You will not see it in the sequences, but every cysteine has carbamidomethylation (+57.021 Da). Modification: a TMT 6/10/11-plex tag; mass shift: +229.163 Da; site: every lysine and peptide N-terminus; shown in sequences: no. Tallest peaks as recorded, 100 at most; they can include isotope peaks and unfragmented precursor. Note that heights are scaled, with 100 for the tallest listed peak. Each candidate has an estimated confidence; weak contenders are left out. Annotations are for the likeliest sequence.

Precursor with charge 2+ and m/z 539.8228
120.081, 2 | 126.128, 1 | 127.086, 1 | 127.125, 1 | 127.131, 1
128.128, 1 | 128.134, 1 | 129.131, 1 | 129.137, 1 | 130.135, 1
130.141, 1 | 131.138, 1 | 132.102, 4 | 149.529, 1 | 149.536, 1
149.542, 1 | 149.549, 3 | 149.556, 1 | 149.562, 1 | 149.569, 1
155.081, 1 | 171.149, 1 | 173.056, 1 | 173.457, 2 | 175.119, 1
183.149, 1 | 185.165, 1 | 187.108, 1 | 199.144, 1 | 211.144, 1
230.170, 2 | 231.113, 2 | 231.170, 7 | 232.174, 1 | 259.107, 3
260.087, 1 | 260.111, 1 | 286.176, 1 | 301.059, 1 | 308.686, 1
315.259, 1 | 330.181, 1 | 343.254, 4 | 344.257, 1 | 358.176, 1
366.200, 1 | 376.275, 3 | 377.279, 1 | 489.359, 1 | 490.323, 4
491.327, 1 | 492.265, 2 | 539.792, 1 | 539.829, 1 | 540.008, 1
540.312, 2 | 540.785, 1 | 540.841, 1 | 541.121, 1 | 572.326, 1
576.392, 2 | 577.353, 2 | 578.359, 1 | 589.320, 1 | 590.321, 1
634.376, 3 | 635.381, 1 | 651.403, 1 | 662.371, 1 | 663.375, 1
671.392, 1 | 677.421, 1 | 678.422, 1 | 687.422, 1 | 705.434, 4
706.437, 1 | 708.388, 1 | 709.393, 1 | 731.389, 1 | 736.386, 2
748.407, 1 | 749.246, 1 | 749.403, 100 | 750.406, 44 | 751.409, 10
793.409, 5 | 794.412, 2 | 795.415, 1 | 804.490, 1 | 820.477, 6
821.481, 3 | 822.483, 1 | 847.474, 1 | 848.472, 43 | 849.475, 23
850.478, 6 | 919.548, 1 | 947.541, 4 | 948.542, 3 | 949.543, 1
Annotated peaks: {"132.10": "y1", "231.17": "y2", "589.32": "y6", "736.39": "y7", "343.25": "b1", "490.32": "b2", "577.35": "b3", "634.38": "b4", "749.40": "b5", "848.47": "b6", "947.54": "b7", "731.39": "b5-H2O", "315.26": "a1", "820.48": "a6", "919.55": "a7", "171.15": "internal VV-CO", "173.06": "internal GD", "199.14": "internal VV", "260.09": "internal SGD", "120.08": "Imm-F", "230.17": "intact tag", "126.13": "reporter ion", "127.13": "reporter ion", "127.13": "reporter ion", "128.13": "reporter ion", "128.13": "reporter ion", "129.13": "reporter ion", "129.14": "reporter ion", "130.14": "reporter ion", "130.14": "reporter ion", "131.14": "reporter ion", "232.17": "y2 13C", "344.26": "b1 13C", "491.33": "b2 13C", "578.36": "b3 13C", "590.32": "y6 13C", "635.38": "b4 13C", "750.41": "b5 13C", "751.41": "b5 13C2", "821.48": "a6 13C", "822.48": "a6 13C2", "849.48": "b6 13C", "850.48": "b6 13C2", "948.54": "b7 13C", "949.54": "b7 13C2"}
Leading candidate: LFSGDVVL, probability 99%
Formula: C48[13C]4H84N9[15N]O14; Precursor mass error: +3.5 ppm; Explained intensity: 83%; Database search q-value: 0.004; Specificity: one end was not made by the enzyme; Residues the ladder does not order: none

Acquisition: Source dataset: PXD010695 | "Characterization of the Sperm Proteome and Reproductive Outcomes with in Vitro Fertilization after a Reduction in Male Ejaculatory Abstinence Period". organism=Homo sapiens. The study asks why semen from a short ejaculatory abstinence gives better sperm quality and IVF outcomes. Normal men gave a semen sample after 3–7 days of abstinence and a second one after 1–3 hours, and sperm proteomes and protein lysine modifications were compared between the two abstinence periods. Sample conditions: material: sperm from semen; clinical group: normal. Enzyme used for proteolysis: trypsin. Peptides were fragmented with HCD and the spectra were recorded on Orbitrap Fusion.